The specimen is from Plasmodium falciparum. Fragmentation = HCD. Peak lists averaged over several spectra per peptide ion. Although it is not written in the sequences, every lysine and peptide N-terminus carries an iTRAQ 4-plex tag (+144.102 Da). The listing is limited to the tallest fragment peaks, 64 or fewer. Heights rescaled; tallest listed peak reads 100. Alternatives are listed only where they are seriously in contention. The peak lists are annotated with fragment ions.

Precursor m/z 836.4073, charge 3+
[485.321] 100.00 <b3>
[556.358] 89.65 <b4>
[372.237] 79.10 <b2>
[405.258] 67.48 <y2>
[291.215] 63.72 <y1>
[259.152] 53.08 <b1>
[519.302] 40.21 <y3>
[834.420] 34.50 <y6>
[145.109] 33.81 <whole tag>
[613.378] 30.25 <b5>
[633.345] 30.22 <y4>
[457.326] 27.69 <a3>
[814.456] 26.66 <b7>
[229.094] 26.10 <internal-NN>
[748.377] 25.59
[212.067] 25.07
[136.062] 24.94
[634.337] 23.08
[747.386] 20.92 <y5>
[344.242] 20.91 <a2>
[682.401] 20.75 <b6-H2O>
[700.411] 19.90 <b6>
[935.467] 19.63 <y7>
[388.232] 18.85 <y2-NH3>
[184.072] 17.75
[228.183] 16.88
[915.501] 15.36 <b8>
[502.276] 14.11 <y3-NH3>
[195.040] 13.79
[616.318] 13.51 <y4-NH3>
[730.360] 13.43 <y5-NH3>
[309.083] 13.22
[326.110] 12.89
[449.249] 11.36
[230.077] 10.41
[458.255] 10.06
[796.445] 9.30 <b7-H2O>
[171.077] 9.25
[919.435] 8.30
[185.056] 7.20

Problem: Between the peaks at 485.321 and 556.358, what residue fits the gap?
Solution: It works out to 71.037, which fits alanine (A) (residue mass 71.037).

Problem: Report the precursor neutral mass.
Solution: It is 2506.200 Da, since (m/z − 1.00728) × 3 gives that value.

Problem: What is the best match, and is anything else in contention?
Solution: NILAGSNTSNNNNNTSNNNNK
Confidence in the match: 99%
Alternative assignments: none

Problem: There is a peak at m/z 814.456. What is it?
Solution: The ion at m/z 814.456 is b7, corresponding to the first 7 residues (NILAGSN), charge 1+.

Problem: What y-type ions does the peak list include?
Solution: y1, y2, y3, y4, y5, y6 and y7.

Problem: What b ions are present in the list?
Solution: b1, b2, b3, b4, b5, b6, b7 and b8.